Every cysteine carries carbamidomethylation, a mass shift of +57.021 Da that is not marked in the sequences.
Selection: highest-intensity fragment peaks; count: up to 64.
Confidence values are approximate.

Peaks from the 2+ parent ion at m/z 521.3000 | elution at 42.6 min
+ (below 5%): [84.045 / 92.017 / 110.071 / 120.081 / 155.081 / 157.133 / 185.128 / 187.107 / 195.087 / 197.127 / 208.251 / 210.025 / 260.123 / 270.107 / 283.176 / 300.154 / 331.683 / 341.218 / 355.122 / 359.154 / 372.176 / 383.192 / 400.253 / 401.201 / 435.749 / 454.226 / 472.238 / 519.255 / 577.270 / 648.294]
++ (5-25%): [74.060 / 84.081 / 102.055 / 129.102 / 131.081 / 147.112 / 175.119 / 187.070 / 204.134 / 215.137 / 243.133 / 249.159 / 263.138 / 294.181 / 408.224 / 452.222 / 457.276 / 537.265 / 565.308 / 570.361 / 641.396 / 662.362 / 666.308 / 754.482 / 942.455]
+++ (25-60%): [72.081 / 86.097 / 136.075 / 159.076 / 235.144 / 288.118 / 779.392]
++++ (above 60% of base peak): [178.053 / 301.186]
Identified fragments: y1 +K (147.112); y2 +G (204.134); y3 +P (301.186); y4 +V (400.253); y5 +G (457.276); y6 +L (570.361); y7 +A (641.396); y8 +I (754.482); b2 +TG (159.076); b3 +E (288.118); b4 +I (401.201); b5 +A (472.238); y1-H2O (129.102); y2-NH3 (187.107); y3-H2O (283.176); b3-H2O (270.107); b4-H2O (383.192); b5-H2O (454.226); a1 (74.060); a2 (131.081); a3 (260.123); int PG (155.081); int IA-CO (157.133); int IA (185.128); int GE (187.070); int VP (197.127); int EI-CO (215.137); int EI (243.133); int GEI (300.154); int ALGV (341.218); immonium V (72.081); immonium E-H2O (84.045); immonium K-NH3 (84.081); immonium L/I (86.097); immonium E (102.055)
Top candidate: TGEIALGVPGK (confidence 99%)
PTMs: none
Chemical formula: C46H80N12O15
Theoretical neutral mass: 1040.5866 Da
Error: -1.1 ppm
Intensity explained: 53%
Cleavages seen: 9 of 10
Protein: Carbonic anhydrase/acetyltransferase (RAM_08875, A0A9R0NTC4)
Organism: Amycolatopsis mediterranei
Neutral mass: 1040.585 Da
Order taken from the database: T1-G2
Another precursor seems to contribute: VYIEENFK [z=2] - b2 (263.138); y2 (294.181); y3 (408.224); y4 (537.265); y5 (666.308); y6 (779.392); y7 (942.455)

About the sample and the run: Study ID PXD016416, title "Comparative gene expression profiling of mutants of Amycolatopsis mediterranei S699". Sample origin: Amycolatopsis mediterranei S699. Recorded for this sample: material: cells. The protein sample was treated with trypsin for digestion. The data come from Q Exactive.